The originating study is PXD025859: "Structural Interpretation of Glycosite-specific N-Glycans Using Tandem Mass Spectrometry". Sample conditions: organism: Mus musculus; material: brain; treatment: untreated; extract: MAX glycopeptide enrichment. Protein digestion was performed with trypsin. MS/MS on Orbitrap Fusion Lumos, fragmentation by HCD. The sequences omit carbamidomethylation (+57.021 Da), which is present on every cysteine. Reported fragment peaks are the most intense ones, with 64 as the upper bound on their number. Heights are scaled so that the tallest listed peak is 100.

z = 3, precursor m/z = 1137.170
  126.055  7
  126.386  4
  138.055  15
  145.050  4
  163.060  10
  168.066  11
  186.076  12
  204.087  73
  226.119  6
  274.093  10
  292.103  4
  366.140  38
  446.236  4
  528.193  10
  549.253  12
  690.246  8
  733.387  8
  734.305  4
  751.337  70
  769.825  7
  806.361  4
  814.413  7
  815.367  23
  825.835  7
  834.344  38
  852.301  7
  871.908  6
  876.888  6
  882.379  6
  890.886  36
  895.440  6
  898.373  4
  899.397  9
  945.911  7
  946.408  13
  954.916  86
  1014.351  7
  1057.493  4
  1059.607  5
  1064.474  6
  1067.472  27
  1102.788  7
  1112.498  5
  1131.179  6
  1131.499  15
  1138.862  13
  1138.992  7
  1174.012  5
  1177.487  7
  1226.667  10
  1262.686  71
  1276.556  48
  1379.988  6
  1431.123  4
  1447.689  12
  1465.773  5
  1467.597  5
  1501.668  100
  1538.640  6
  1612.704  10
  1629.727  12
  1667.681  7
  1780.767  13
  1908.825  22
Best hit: LQGEHSQNGEEEEAEIQPQPDGEESISDAEK - very likely, 90%
Matched intensity: 59% | Bond coverage: 8 of 30 | Observed mass: 3408.488 Da | Order taken from the database: L1-E13, P18-Q19, P20-D21, G22-I26, S27-K31
Ion assignments:
226.119,internal-QP
528.193,internal-PDGEE
549.253,y5
734.305,b13(2+)
751.337,y14(2+)
769.825,b14(2+)
806.361,y15-H2O(2+)
815.367,y15(2+)
825.835,b15-NH3(2+)
834.344,b15(2+)
871.908,y16(2+)
882.379,b16-NH3(2+)
890.886,b16(2+)
945.911,b17-H2O(2+)
946.408,b17-NH3(2+)
954.916,b17(2+)
1064.474,y10
1067.472,b19(2+)
1131.499,p-NH3(3+)
1276.556,y12
1431.123,b26(2+)
1467.597,b13
1501.668,y14
1538.640,b14
1612.704,y15-NH3
1629.727,y15
1667.681,b15
1780.767,b16
1908.825,b17